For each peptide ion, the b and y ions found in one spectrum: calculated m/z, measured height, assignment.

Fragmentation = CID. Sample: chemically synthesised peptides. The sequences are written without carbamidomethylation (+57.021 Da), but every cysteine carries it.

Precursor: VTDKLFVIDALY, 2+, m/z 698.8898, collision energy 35
1215.70 / 8.00 "b11"
1196.66 / 2.00 "y10"
1102.61 / 52.98 "b10"
1031.58 / 5.00 "b9"
916.55 / 77.00 "b8"
840.45 / 6.00 "y7"
803.47 / 28.00 "b7"
704.40 / 8.00 "b6"
649.36 / 2.00 "y11^2+"
608.35 / 100.00 "b11^2+"
598.83 / 2.00 "y10^2+"
594.31 / 40.99 "y5"
557.33 / 9.00 "b5"
551.81 / 91.02 "b10^2+"
516.29 / 20.00 "b9^2+"
481.23 / 25.00 "y4"
458.78 / 2.00 "b8^2+"
444.25 / 4.00 "b4"
366.20 / 4.00 "y3"
295.17 / 10.00 "y2"

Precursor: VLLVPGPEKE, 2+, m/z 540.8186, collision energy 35
933.58 / 2.00 "b9"
868.48 / 29.00 "y8"
805.48 / 3.00 "b8"
755.39 / 13.00 "y7"
656.33 / 100.00 "y6"
559.27 / 2.00 "y5"
522.36 / 6.00 "b5"
502.25 / 1.00 "y4"
491.28 / 1.00 "y9^2+"
434.74 / 2.00 "y8^2+"
425.31 / 42.99 "b4"
328.67 / 2.00 "y6^2+"
326.24 / 34.01 "b3"
276.16 / 3.00 "y2"
213.16 / 15.00 "b2"

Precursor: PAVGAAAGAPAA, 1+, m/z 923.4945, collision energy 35
834.45 / 100.00 "b11"
826.44 / 2.00 "y11"
763.41 / 34.01 "b10"
755.40 / 6.00 "y10"
666.36 / 52.00 "b9"
656.34 / 7.00 "y9"
599.31 / 1.00 "y8"
595.32 / 28.00 "b8"
538.30 / 22.00 "b7"
528.28 / 4.00 "y7"
467.26 / 13.00 "b6"
457.24 / 3.00 "y6"
396.22 / 7.00 "b5"
329.18 / 2.00 "y4"
325.19 / 3.00 "b4"

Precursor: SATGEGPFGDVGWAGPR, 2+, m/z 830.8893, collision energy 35
1486.66 / 1.00 "b16"
1401.65 / 5.00 "y14"
1389.61 / 4.00 "b15"
1344.63 / 5.00 "y13"
1332.59 / 20.00 "b14"
1261.55 / 15.00 "b13"
1215.59 / 87.99 "y12"
1158.57 / 68.02 "y11"
1075.47 / 6.00 "b12"
1061.52 / 6.00 "y10"
1018.45 / 18.01 "b11"
919.38 / 15.00 "b10"
914.45 / 56.98 "y9"
857.43 / 17.00 "y8"
804.35 / 7.00 "b9"
787.37 / 9.00 "y16^2+"
751.85 / 100.00 "y15^2+"
747.33 / 10.00 "b8"
742.40 / 38.99 "y7"
701.33 / 34.01 "y14^2+"
672.82 / 6.00 "y13^2+"
643.33 / 64.99 "y6"
608.30 / 17.00 "y12^2+"
600.26 / 3.00 "b7"
586.31 / 17.00 "y5"
579.79 / 6.00 "y11^2+"
503.21 / 6.00 "b6"
457.73 / 1.00 "y9^2+"
446.19 / 8.00 "b5"
429.22 / 4.00 "y8^2+"
400.23 / 32.01 "y4"
329.19 / 21.00 "y3"
272.17 / 4.00 "y2"

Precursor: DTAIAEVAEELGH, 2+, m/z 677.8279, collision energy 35
1199.58 / 5.00 "b12"
1142.56 / 22.00 "b11"
1138.57 / 6.00 "y11"
1067.54 / 16.00 "y10"
1029.47 / 15.00 "b10"
954.45 / 100.00 "y9"
900.43 / 22.00 "b9"
883.42 / 49.00 "y8"
771.39 / 41.99 "b8"
754.37 / 34.01 "y7"
700.35 / 33.01 "b7"
655.30 / 56.98 "y6"
620.31 / 5.00 "y12^2+"
601.28 / 21.00 "b6"
584.27 / 52.98 "y5"
569.79 / 12.00 "y11^2+"
534.27 / 7.00 "y10^2+"
472.24 / 18.99 "b5"
455.22 / 22.00 "y4"
401.20 / 23.00 "b4"
326.18 / 9.00 "y3"
288.12 / 14.00 "b3"
213.10 / 7.00 "y2"

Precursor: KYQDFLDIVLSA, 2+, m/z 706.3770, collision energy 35
1235.67 / 32.01 "b10"
1122.58 / 50.00 "b9"
1023.51 / 28.00 "b8"
992.53 / 1.00 "y9"
910.43 / 6.00 "b7"
877.50 / 2.00 "y8"
795.40 / 16.00 "b6"
730.43 / 3.00 "y7"
682.32 / 8.00 "b5"
661.85 / 100.00 "b11^2+"
618.34 / 54.00 "b10^2+"
617.35 / 12.00 "y6"
561.80 / 40.99 "b9^2+"
535.25 / 3.00 "b4"
512.26 / 7.00 "b8^2+"
502.32 / 4.00 "y5"
420.22 / 2.00 "b3"
389.24 / 6.00 "y4"
292.17 / 2.00 "b2"
290.17 / 10.00 "y3"

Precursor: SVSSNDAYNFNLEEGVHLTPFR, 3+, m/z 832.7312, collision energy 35
1184.61 / 2.00 "y10"
1155.54 / 100.00 "y20^2+"
1112.03 / 24.00 "y19^2+"
1085.45 / 1.00 "b10"
1068.51 / 25.00 "y18^2+"
1055.56 / 3.00 "y9"
1039.48 / 2.00 "b19^2+"
1011.49 / 35.01 "y17^2+"
953.98 / 40.99 "y16^2+"
938.39 / 2.00 "b9"
926.52 / 3.00 "y8"
918.46 / 71.00 "y15^2+"
836.93 / 8.00 "y14^2+"
824.34 / 3.00 "b8"
779.90 / 25.00 "y13^2+"
770.43 / 77.00 "y6"
706.37 / 23.00 "y12^2+"
661.28 / 2.00 "b7"
649.35 / 5.00 "y11^2+"
633.37 / 4.00 "y5"
592.81 / 5.00 "y10^2+"
590.24 / 4.00 "b6"
528.29 / 3.00 "y9^2+"
520.29 / 7.00 "y4"
475.21 / 4.00 "b5"
463.76 / 4.00 "y8^2+"
419.24 / 7.00 "y3"
385.72 / 3.00 "y6^2+"
274.14 / 1.00 "b3"

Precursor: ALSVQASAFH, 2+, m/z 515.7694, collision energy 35
875.46 / 4.00 "b9"
846.41 / 100.00 "y8"
759.38 / 23.00 "y7"
728.39 / 3.00 "b8"
660.31 / 87.01 "y6"
657.36 / 17.00 "b7"
570.32 / 18.01 "b6"
532.25 / 47.00 "y5"
499.29 / 22.00 "b5"
480.25 / 7.00 "y9^2+"
461.21 / 39.99 "y4"
423.71 / 37.99 "y8^2+"
380.19 / 5.00 "y7^2+"
374.18 / 30.00 "y3"
371.23 / 13.00 "b4"
330.66 / 13.00 "y6^2+"
303.15 / 9.00 "y2"
272.16 / 14.00 "b3"
185.13 / 20.00 "b2"
156.08 / 4.00 "y1"